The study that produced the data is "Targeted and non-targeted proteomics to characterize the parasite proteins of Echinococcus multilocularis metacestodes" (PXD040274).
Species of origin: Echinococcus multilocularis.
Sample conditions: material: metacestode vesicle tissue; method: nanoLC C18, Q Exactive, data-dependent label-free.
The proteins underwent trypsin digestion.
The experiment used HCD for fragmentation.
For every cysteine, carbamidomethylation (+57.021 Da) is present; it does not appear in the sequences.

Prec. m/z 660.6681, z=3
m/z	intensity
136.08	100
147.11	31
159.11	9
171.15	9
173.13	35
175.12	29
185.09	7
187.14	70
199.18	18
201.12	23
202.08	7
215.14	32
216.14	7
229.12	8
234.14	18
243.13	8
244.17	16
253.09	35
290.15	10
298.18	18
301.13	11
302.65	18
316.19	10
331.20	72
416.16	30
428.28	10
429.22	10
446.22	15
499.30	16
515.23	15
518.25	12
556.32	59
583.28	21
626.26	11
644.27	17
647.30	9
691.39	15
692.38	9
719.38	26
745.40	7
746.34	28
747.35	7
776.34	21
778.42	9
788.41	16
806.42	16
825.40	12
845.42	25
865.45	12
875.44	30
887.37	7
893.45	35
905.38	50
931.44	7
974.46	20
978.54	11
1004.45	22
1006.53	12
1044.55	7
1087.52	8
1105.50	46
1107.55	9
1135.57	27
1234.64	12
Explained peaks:
136.08 → immonium Y
147.11 → y1
173.13 → internal SL-CO
185.09 → internal PS
187.14 → internal TL-CO
201.12 → internal SL
215.14 → internal TL
216.14 → y2-H2O
229.12 → internal EV
234.14 → y2
243.13 → internal LE
253.09 → internal HD
301.13 → internal YH
331.20 → y3
416.16 → internal YHD
446.22 → y4
499.30 → b5
515.23 → internal VYHD
556.32 → b6
583.28 → y5
691.39 → a7
719.38 → b7
746.34 → y6
778.42 → a8
788.41 → b8-H2O
806.42 → b8
825.40 → b15 2+
845.42 → y7
865.45 → a9
875.44 → b9-H2O
893.45 → b9
974.46 → y8
978.54 → a10
1006.53 → b10
1135.57 → b11
1234.64 → b12
Ranking:
1. RGTLAGYSSLEVYHDPSK | 0.99
Monoisotopic mass: 1978.9749 Da; Precursor error: +3.8 ppm; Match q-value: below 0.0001; Source protein: Hypothetical transcript (EmuJ_000097300, A0A087VYE7); Residues whose order the peaks leave open: R1-A5